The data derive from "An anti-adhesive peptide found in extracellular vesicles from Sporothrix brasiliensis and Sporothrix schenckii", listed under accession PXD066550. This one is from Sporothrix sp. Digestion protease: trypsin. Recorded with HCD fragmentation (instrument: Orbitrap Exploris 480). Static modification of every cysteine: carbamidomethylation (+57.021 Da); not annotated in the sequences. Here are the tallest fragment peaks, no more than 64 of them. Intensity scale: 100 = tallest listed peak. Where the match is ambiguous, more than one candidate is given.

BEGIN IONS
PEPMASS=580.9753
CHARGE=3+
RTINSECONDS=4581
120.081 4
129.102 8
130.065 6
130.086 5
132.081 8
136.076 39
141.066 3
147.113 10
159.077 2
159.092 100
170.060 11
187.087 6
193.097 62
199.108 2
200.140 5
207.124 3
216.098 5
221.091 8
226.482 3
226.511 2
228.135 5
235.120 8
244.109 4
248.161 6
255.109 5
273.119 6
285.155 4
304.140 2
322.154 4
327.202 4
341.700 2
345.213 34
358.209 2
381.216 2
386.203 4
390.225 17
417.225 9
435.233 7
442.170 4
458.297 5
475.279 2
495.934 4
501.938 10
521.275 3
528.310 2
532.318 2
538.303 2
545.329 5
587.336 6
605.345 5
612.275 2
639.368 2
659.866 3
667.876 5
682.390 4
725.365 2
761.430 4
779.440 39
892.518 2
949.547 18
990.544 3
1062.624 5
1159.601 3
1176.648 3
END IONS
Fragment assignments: 129.10 is y_1-H2O, 130.09 is y_1-NH3, 136.08 is imm(Y), 141.07 is internal GT-H2O, 147.11 is y_1, 159.08 is internal GT, 159.09 is imm(W), 193.10 is a_2, 199.11 is internal PT, 200.14 is internal NL-CO, 207.12 is internal PH-CO, 216.10 is internal TN, 221.09 is b_2, 228.14 is internal NL, 235.12 is internal PH, 244.11 is internal WG, 248.16 is y_2, 255.11 is internal GTN-H2O, 273.12 is internal GTN, 285.16 is internal NLG, 304.14 is internal PHS-H2O, 322.15 is internal PHS, 327.20 is y_3-H2O, 341.70 is y_6(2+), 345.21 is y_3, 381.22 is y_7-H2O(2+), 386.20 is internal GTNL, 390.23 is y_7(2+), 435.23 is internal LPHS, 458.30 is y_4, 475.28 is y_9(2+), 528.31 is y_5-NH3, 545.33 is y_5, 639.37 is y_12(2+), 667.88 is y_13(2+), 682.39 is y_6, 761.43 is y_7-H2O, 779.44 is y_7, 892.52 is y_8, 949.55 is y_9, 1062.62 is y_10
Rank 1: GYWGTNLGLPHSIPTK (confidence 0.99)
PTMs: none | Theoretical neutral mass: 1739.8995 Da | Mass error: +2.6 ppm | Backbone bonds with an ion: 13 of 15 | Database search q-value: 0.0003